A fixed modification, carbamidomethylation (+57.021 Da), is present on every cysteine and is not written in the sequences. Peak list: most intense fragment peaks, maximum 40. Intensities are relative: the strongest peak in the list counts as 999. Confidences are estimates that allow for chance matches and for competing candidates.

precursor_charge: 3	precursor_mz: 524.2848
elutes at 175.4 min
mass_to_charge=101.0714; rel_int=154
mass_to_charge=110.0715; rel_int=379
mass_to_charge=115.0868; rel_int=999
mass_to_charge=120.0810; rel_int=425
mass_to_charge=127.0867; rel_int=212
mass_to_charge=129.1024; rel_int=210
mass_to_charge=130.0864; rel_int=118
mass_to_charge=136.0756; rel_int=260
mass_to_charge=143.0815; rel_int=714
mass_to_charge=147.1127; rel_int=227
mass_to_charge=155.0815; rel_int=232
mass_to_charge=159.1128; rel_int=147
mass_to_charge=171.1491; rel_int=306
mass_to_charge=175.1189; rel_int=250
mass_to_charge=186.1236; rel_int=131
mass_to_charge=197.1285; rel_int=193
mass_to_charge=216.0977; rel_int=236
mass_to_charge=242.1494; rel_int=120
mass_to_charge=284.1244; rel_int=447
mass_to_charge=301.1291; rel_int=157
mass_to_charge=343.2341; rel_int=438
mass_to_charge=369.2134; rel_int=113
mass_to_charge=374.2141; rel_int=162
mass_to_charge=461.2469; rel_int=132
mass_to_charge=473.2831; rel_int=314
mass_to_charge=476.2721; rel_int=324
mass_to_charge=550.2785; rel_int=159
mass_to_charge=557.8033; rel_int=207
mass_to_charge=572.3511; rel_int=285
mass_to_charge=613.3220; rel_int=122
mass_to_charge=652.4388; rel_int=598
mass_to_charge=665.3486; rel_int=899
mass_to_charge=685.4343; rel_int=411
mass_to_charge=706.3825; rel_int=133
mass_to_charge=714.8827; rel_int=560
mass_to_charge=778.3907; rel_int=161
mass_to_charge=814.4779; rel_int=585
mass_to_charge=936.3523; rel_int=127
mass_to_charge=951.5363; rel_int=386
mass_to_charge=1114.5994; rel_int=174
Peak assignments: 175.1189 y(1) +R, 374.2141 y(3) +QA, 473.2831 y(4) +V, 572.3511 y(5) +V, 685.4343 y(6) +L, 814.4779 y(7) +E, 951.5363 y(8) +H, 476.2721 y(8)++, 1114.5994 y(9) +Y, 557.8033 y(9)++, 665.3486 y(11)++ +SQ, 714.8827 y(12)++ +V, 143.0815 b(1) +[+43.0058]-V, 242.1494 b(2) +V, 613.3220 y(10)-NH3++, 115.0868 a(1), 216.0977 internal SQ, 301.1291 internal YH, 101.0714 imm Q, 110.0715 imm H, 136.0756 imm Y
Suggested sequence: [+43.0058]-VVSQYHELVVQAR (confidence 99%)
Mass error: +4.0 ppm
Backbone bonds with an ion: 10 of 12
Protein match: MICOS complex subunit MIC60 (IMMT, Q16891)
Position in protein: 354-366
Measured neutral mass: 1569.833 Da

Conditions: The sample is from Homo sapiens. Cleaved with trypsin. Fragmentation technique: HCD.